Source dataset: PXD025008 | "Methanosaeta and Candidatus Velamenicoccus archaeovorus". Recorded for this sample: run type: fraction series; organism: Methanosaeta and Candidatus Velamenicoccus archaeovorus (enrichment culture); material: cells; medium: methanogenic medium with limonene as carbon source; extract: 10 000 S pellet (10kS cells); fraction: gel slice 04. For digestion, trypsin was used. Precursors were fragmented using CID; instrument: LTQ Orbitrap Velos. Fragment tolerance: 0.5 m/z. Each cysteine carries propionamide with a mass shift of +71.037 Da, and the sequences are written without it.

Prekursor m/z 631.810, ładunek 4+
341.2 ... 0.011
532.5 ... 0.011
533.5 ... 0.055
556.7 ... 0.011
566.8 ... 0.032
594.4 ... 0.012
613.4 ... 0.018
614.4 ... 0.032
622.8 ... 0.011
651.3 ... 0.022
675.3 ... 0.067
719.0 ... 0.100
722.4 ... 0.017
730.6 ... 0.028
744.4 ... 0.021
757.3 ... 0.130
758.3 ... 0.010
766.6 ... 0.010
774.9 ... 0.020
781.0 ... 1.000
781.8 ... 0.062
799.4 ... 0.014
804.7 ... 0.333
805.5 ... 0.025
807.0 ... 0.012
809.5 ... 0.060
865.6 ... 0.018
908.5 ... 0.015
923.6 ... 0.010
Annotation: 744.4 y6 | 533.5 y9²⁺ +AHL | 675.3 y18³⁺ | 719.0 y19³⁺ +M | 781.0 y21³⁺ +AD | 804.7 y22³⁺ +A | 730.6 b14²⁺ | 614.4 y5-NH3
Top hit: IAADMGSEHGEVFDAHLLVLEDR
Assignment confidence: 99%
Modifications: none | Molecular formula: C109H170N30O37S | Monoisotopic mass: 2523.2064 Da | Explained intensity: 76% | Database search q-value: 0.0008